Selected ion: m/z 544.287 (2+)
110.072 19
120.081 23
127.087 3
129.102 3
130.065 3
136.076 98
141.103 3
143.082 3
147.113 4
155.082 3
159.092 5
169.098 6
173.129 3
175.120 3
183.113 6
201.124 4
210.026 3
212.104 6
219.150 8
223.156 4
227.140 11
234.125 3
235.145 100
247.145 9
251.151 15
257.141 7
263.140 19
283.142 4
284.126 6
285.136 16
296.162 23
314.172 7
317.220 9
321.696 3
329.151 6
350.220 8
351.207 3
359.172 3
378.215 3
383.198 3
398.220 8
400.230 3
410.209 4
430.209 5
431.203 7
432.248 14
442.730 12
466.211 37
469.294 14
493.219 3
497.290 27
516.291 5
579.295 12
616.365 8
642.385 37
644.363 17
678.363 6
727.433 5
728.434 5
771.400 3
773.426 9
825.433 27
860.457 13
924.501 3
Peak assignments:
ion	m/z
y2	329.151
y3	466.211
y4	579.295
y5	678.363
y6	825.433
y7	924.501
b2	263.140
b3	410.209
a2	235.145
internal-VF-CO	219.150
internal-IH-CO	223.156
internal-VF	247.145
internal-IH	251.151
internal-HF-CO	257.141
internal-HF	285.136
internal-VIH	350.220
internal-IHF	398.220
internal-FVIH	497.290
imm(H)	110.072
imm(F)	120.081
imm(Y)	136.076
Putative IDs:
* YVFVIHFY - secure
Chemical formula: C58H74N10O11 | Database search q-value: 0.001 | Organism: Homo sapiens | Peptide ends: one end was not made by the enzyme

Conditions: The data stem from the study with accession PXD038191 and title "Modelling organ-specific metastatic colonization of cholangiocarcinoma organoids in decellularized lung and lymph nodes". The biological material was derived from Homo sapiens. Decellularized scaffolds homogenized, reduced, alkylated, PNGase F and trypsin digested, C18 stage-tip desalted; nanoLC 90 min gradient, Orbitrap Fusion Lumos, HCD data-dependent acquisition, label-free. Conditions of this sample: material: decellularized lung tissue. Proteins were proteolysed with trypsin. Spectra were acquired by HCD fragmentation; the instrument was Orbitrap Fusion Lumos.